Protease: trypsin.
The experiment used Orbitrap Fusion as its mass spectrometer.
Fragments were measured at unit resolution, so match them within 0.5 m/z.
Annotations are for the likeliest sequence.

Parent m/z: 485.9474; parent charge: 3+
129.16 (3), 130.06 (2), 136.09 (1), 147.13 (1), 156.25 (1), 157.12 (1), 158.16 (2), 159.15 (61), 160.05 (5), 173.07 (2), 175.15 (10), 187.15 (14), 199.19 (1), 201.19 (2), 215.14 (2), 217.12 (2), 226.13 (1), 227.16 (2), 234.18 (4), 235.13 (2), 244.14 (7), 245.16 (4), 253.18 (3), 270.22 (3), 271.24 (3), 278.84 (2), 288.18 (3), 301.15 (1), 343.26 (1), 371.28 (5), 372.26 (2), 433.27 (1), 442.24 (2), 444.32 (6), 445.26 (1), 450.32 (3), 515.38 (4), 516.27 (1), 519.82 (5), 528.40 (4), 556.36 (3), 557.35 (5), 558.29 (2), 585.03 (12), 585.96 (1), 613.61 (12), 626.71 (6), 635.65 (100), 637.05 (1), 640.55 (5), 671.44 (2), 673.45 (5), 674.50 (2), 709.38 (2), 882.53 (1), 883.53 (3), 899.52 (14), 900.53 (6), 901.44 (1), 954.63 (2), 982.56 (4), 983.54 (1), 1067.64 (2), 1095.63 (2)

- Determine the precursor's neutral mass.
  The value is 1454.820 Da, the product of (m/z − 1.00728) and 3.

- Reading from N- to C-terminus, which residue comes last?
  Residue: arginine (R).

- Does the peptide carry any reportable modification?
  Negative.

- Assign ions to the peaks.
  175.15 [y1 +R], 444.32 [y4 +GVI], 515.38 [y5 +A], 673.45 [y7 +GT], 899.52 [y9 +PE], 450.32 [y9 2+], 528.40 [y10 2+ +R], 635.65 [y12 2+ +TL], 187.15 [b2 +SV], 557.35 [b5 +TLR], 158.16 [y1-NH3], 271.24 [y2-NH3], 159.15 [a2], 585.03 [y11 2+ or b12 2+], 445.26 [y4 isotope], 516.27 [y5 isotope], 558.29 [b5 isotope], 674.50 [y7 isotope], 900.53 [y9 isotope]

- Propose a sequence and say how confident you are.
  1) SVTLRPEGTAGVIR, 99%

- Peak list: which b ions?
  b2 and b5.

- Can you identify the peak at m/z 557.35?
  The signal at m/z 557.35 corresponds to b5, namely the first 5 residues (SVTLR), charge 1+.

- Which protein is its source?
  Histidine--tRNA ligase (hisS, A0QWK7), residues 82 to 95.

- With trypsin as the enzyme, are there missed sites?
  There are none.